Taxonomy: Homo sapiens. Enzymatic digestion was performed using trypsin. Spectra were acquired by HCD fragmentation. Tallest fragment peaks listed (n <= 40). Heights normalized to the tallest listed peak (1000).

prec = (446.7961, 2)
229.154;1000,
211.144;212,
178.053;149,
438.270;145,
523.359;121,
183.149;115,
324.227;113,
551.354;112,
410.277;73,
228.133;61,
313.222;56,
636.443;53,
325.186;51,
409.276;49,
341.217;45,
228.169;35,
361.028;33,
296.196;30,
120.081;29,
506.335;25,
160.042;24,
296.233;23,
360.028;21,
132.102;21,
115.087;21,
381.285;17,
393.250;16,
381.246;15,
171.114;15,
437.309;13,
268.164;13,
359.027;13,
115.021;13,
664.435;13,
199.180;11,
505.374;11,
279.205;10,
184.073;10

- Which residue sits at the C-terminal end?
  L/I (leucine or isoleucine).

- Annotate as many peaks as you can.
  {"y1": 132.102, "b2": 171.114, "y2-H2O": 211.144, "b3": 228.133, "y2": 229.154, "internal GLP": 268.164, "a4": 313.222, "y3-H2O": 324.227, "internal GGLP": 325.186, "b4": 341.217, "internal GLPL": 381.246, "a5": 410.277, "y4-H2O": 437.309, "b5": 438.270, "a6": 523.359, "b6": 551.354, "a7": 636.443, "b7": 664.435}

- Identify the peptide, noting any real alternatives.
  IGGLPLIPI, probability 99%

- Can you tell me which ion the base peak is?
  Identity of m/z 229.154: y2 - the last 2 residues (PI), charge 1+.

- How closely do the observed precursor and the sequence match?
  A theoretical m/z of 446.7969 puts the error at -1.9 ppm.